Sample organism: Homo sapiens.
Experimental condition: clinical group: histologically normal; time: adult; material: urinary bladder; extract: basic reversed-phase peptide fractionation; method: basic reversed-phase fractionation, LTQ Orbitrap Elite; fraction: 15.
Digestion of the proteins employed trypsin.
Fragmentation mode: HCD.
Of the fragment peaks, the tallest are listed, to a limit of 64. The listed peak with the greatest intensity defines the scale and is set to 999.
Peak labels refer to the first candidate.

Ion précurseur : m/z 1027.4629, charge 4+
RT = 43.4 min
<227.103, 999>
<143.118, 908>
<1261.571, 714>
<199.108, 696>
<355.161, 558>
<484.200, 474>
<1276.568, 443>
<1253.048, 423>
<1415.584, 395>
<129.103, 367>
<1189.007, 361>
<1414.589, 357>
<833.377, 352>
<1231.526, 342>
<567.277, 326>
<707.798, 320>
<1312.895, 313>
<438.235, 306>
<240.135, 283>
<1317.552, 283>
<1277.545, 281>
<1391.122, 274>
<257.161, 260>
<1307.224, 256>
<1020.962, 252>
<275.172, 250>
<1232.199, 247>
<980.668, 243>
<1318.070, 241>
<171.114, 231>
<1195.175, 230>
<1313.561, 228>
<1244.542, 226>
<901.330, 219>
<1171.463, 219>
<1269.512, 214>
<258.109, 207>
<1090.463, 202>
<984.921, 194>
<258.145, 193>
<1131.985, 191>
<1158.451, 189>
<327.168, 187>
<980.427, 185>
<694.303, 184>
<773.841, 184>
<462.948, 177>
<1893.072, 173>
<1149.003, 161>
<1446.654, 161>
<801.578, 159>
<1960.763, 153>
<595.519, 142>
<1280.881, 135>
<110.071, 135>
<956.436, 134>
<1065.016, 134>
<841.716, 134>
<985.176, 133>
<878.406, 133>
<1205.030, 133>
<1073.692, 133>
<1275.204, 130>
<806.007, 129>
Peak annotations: 275.172 -> y2; 438.235 -> y3; 567.277 -> y4; 833.377 -> y6; 1090.463 -> y8; 1276.568 -> y9; 1149.003 -> y17^2+; 1261.571 -> y19^2+; 171.114 -> b2; 129.103 -> y1-H2O; 257.161 -> y2-H2O; 258.145 -> y2-NH3; 1253.048 -> y19-NH3^2+; 143.118 -> a2; 355.161 -> int. PEQ; 110.071 -> immonium H
Rank 1: GLPEQEC[+57.0215]EQQQKEPQEQELQQQHWEQHEEYQK at M+1, probability 0.85 / something else, probability 0.15
PTMs: carbamidomethylation on C7 | Chemical formula: C173H257N51O64S | Theoretical neutral mass: 4104.8144 Da | Matched intensity: 33% | Bond coverage: 9 of 31 | Protein: Involucrin (IVL, P07476) | Species: Homo sapiens | Precursor neutral mass: 4105.822 Da (M+1 peak)